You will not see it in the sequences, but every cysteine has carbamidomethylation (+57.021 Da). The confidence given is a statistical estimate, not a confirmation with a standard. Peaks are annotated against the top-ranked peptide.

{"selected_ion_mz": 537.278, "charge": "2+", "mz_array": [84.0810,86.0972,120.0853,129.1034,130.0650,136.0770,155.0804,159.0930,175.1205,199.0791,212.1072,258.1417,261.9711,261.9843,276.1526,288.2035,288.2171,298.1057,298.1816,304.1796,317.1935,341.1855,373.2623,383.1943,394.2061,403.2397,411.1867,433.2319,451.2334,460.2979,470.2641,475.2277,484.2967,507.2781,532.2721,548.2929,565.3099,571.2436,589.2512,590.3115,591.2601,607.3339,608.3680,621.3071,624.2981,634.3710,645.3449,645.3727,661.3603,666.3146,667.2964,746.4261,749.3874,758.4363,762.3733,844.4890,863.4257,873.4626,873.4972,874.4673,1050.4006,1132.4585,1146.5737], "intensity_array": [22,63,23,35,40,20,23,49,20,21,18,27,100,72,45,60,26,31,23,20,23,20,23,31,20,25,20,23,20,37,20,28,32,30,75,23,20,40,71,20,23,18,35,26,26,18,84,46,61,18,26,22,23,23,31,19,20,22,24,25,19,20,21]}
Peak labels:
  175.1205 y1 +R
  288.2035 y2 +I
  532.2721 y4 +ED
  645.3449 y5 +L
  758.4363 y6 +L
  873.4626 y7 +D
  298.1057 b3-H2O
  411.1867 b4-H2O
  86.0972 imm(L/I)
Ranking: {"EADLLEDIR": "almost certain, 99%"}
Matched intensity: 20%
Organism: Homo sapiens

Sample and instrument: Species sampled: Homo sapiens. Peptides were produced with trypsin as the protease. The instrument in this experiment was TripleTOF 5600.